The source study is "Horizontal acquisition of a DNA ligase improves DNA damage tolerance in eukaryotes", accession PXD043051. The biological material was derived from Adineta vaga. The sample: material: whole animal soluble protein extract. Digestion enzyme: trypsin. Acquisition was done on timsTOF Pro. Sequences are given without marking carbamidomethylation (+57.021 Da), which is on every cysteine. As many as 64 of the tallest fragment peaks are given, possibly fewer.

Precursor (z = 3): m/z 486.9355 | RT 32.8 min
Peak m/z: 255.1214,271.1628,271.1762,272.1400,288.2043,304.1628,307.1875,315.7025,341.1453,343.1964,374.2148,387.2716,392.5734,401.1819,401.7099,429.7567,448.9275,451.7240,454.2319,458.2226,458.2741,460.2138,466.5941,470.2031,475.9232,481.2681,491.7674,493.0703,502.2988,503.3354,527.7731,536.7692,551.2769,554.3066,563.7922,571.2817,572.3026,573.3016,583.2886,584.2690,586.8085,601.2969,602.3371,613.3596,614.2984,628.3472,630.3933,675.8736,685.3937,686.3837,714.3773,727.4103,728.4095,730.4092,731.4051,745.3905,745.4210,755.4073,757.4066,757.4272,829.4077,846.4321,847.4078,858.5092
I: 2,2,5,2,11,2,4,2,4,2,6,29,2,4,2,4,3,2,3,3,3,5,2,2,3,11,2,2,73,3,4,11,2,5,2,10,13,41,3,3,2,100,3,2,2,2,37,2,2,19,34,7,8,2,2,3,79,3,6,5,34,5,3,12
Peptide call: DRESLIDKDVIR
Certainty: confident, 99%
PTMs: none
Calculated monoisotopic mass: 1457.7838 Da
Mass error: +0.6 ppm
Share of listed intensity explained: 79%
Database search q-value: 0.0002
Precursor neutral mass: 1457.785 Da
Peak annotations: b5 601.2969, y6 745.4210, y4 502.2988, a5 573.3016, y5 630.3933, b7 829.4077, b6 714.3773, y3 387.2716, a6 686.3837, y7 858.5092, y2 288.2043, parent-NH3+++ 481.2681, b9++ 536.7692, y6-H2O 727.4103, y2-NH3 271.1762, y5-NH3++ 307.1875, y7++ 429.7567, b3 401.1819, b5-H2O 583.2886, b5-NH3 584.2690, int. DKDV 458.2226, int. KDV 343.1964, y5-NH3 613.3596, y5++ 315.7025, b2 272.1400, b4-H2O 470.2031